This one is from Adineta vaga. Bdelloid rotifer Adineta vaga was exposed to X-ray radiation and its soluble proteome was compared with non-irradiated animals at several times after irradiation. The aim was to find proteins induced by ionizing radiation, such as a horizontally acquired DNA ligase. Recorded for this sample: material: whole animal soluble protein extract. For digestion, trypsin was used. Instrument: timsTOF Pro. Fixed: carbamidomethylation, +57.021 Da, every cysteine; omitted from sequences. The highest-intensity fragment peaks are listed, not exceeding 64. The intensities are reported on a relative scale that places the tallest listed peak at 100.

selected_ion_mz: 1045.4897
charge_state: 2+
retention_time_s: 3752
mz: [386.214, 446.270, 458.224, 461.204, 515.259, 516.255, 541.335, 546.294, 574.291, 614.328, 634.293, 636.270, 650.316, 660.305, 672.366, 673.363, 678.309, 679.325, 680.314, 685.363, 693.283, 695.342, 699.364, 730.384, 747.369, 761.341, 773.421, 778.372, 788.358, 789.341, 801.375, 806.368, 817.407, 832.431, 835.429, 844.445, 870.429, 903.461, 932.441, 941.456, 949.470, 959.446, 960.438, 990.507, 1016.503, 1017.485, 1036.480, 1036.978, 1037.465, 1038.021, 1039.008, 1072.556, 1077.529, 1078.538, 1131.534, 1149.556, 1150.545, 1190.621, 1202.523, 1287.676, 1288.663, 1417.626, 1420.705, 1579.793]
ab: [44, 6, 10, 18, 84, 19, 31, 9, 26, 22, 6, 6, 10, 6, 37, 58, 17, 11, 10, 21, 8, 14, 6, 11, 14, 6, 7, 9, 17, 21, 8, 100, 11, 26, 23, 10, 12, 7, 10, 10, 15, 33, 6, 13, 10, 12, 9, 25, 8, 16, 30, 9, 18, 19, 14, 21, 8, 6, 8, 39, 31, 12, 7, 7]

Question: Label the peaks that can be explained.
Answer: y6 747.369, y8 959.446, y10 1202.523, y13 1417.626, b4 461.204, b5 574.291, b6 673.363, b7 730.384, b8 817.407, b10 1017.485, b11 1131.534, b9-H2O 870.429, a5 546.294, p-H2O^2 1036.480, p-NH3^2 1036.978, LNTE internal 458.224

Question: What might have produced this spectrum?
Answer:
  SPFEIVGSAENPDLNTEDR | 0.98

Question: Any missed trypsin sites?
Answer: No missed sites.

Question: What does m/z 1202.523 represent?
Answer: m/z: 1202.523 | Ion: y10 | Description: the last 10 residues (ENPDLNTEDR), charge 1+

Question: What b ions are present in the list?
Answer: b4, b5, b6, b7, b8, b10 and b11.

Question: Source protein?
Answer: protein kinase C (EDS130_LOCUS8388, A0A813XTY1, Adineta ricciae), residues 662 to 680 (shared; other genes: 11).